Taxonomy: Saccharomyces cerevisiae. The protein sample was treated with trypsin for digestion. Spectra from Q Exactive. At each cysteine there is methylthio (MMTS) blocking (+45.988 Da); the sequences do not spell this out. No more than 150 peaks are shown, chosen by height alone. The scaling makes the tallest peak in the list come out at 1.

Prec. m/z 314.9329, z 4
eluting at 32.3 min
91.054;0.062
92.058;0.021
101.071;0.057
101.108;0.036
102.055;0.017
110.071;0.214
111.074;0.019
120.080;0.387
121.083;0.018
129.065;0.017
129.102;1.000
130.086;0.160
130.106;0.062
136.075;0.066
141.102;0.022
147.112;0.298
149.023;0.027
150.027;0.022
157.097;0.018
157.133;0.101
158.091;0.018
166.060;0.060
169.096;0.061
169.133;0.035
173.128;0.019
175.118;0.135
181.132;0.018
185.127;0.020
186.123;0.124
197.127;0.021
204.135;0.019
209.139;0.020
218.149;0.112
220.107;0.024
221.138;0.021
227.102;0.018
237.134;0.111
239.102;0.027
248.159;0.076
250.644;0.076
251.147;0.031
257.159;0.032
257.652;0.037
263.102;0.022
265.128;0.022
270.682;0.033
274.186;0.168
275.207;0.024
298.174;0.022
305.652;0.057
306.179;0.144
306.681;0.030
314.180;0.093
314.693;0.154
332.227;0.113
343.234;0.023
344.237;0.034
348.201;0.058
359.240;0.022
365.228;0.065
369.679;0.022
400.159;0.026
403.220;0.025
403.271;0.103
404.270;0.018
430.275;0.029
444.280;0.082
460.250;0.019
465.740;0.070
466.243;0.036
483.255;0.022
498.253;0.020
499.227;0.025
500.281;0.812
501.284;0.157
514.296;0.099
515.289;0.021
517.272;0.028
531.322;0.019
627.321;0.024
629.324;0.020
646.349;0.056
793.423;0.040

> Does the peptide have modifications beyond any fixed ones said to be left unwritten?
Modifications to report: none.

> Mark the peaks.
101.071,imm(Q)
101.108,imm(K)
110.071,imm(H)
111.074,imm(H) isotope
120.080,imm(F)
121.083,imm(F) isotope
129.102,y1-18
130.086,y1-17
130.106,y1-18 isotope
147.112,y1
257.159,AGK internal
257.652,y5-17^2+
275.207,y2
332.227,y3
365.228,KVH internal
400.159,HFD internal
465.740,y8^2+
466.243,y8^2+ isotope
499.227,VHFD internal
514.296,y5-17
531.322,y5
629.324,y6-17
646.349,y6
793.423,y7

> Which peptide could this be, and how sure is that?
VKVHFDQAGKK
ID confidence: confident, 99%